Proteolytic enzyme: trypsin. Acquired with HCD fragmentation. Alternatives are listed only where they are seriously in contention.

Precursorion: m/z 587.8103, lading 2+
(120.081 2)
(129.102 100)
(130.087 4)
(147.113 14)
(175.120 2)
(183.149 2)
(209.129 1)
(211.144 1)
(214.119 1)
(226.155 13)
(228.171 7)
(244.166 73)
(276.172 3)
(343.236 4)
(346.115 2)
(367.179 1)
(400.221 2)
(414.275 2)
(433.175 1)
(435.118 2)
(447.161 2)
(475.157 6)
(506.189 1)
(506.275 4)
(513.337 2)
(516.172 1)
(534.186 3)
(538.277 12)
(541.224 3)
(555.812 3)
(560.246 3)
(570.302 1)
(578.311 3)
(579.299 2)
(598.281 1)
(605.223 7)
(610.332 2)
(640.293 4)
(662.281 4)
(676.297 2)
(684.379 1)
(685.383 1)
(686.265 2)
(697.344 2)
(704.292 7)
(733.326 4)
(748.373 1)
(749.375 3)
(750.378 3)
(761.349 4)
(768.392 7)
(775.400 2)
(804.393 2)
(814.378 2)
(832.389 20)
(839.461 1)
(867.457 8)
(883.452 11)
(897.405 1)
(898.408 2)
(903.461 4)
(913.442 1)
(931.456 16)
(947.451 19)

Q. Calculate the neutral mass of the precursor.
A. 1173.606 Da, calculated as (m/z − 1.00728) × 2.

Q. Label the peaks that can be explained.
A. y1 +K 147.113, y2 +P 244.166, y3 +V 343.236, y7 775.400, y9 +GD 947.451, y10(2+) +K 538.277, b2 +VK 228.171, b4 +GD 400.221, b8 832.389, b9 +V 931.456, y1-H2O 129.102, y1-NH3 130.087, y2-H2O 226.155, b2-NH3 211.144, b8-H2O 814.378, b9-H2O 913.442, a8 804.393, a9 903.461, precursor-NH3(2+) 579.299, internal MDVS 433.175

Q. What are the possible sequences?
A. {"VKGDMDVSVPK": "high, 99%"}

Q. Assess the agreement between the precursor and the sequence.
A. Taking 587.8105 as the calculated m/z, the error equals -0.3 ppm.

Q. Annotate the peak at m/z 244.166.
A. Identity of m/z 244.166: y2 - the last 2 residues (PK), charge 1+.

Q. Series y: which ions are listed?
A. y1, y2, y3, y7, y9 and y10.